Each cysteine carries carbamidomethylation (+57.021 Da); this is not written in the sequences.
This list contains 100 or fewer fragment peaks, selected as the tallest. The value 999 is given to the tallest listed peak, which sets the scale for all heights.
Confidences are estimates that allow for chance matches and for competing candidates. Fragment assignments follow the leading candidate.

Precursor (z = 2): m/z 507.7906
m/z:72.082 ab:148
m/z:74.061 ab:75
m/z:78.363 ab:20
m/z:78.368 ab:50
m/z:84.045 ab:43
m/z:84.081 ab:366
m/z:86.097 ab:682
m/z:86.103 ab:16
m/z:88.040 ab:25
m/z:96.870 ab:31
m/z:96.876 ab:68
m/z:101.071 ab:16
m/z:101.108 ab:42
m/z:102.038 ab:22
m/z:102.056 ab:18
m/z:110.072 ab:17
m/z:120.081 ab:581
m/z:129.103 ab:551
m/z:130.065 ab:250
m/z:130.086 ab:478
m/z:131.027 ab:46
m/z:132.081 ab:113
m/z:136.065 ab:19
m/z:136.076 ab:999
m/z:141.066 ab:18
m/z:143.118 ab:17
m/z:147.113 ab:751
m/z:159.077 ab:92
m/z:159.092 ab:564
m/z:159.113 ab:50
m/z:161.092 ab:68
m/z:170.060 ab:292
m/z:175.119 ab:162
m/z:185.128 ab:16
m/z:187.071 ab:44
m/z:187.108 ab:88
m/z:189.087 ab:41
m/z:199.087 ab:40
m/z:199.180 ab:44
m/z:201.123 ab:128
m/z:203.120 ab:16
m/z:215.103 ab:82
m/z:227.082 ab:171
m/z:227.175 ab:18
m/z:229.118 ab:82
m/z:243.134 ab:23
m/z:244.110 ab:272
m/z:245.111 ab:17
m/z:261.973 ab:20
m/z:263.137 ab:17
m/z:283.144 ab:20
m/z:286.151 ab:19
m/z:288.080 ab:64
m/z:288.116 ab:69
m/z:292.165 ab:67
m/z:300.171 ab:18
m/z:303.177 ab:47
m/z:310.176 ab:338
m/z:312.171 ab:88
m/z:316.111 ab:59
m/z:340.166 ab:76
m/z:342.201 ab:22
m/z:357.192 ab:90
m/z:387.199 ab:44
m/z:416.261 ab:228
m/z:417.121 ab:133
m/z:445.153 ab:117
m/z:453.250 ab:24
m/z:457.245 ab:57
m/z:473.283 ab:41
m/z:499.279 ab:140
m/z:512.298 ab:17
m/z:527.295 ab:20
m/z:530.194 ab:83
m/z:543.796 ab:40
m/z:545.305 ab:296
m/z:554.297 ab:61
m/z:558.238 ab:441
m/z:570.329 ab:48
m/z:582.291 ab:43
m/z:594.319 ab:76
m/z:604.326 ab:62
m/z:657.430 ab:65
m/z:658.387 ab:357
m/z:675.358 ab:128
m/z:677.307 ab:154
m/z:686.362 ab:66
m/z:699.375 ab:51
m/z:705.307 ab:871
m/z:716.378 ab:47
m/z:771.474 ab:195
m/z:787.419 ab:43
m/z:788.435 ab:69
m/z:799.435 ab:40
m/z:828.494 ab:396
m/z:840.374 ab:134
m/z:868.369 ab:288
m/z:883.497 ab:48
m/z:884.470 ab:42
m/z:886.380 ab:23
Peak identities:
175.119: y1 +R
303.177: y2 +Q
416.261: y3 +I
545.305: y4 +E
658.387: y5 +L
771.474: y6 +L
828.494: y7 +G
244.110: b2 +WG
357.192: b3 +L
286.151: y2-17
527.295: y4-18
499.279: parent-17(2+)
84.045: immonium E-18
86.097: immonium L/I
101.071: immonium Q
102.056: immonium E
159.092: immonium W
Proposed sequence: WGLLEIQR [0.99]
Modifications: none
Mass error: +0.8 ppm
Bond coverage: 7 of 7
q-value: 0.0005
Neutral mass: 1013.567 Da
Stretches of unproven order: none
Probable co-eluting peptide: DLLAMVQAR, 2+, precursor 508.78. Ions: b2 229.118, b3 342.201, y4 473.283, y5 604.326, y6 675.358

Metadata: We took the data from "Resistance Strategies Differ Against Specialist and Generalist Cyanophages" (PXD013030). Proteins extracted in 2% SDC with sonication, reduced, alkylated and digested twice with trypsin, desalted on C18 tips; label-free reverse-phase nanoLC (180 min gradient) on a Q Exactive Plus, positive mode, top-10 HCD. The sample: organism: Synechococcus; treatment: cyanophage infection. For digestion, trypsin was used. Fragmentation type: HCD.